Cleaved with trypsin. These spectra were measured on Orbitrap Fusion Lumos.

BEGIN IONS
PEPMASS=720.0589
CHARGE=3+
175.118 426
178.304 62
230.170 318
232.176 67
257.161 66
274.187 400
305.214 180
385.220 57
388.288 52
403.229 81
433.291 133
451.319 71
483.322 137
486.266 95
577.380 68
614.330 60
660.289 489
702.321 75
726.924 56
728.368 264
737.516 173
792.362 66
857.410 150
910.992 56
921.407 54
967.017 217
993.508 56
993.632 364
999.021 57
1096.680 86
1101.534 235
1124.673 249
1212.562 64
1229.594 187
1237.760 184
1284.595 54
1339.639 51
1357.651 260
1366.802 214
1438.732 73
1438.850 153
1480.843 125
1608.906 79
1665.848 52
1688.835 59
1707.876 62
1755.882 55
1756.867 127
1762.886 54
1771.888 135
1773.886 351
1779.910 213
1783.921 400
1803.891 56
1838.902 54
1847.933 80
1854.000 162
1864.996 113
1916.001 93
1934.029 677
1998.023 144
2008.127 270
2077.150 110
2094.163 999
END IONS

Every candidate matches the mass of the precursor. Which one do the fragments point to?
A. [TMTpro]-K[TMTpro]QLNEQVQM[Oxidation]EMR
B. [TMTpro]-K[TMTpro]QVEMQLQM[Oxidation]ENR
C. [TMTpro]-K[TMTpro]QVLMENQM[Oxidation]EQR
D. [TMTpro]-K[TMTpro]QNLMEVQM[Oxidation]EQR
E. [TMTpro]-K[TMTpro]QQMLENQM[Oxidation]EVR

The answer is E, [TMTpro]-K[TMTpro]QQMLENQM[Oxidation]EVR. Matching the b and y ions to the spectrum gives 3 for A, 3 for B, 3 for C, 3 for D and 13 for E.

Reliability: 99%
Assigned peaks:
175.118 y1
257.161 y2-NH3
274.187 y2
305.214 cleaved tag
385.220 y3-H2O
403.229 y3
433.291 b2²⁺
486.266 y4-CH4SO
702.321 y11-H2O²⁺
728.368 y6-CH4SO
737.516 b1
792.362 y6
857.410 y7-CH4SO
921.407 y7
993.632 b3
1096.680 a4
1101.534 y9-CH4SO
1124.673 b4
1229.594 y10-CH4SO
1237.760 b5
1357.651 y11-CH4SO
1366.802 b6
1480.843 b7
1608.906 b8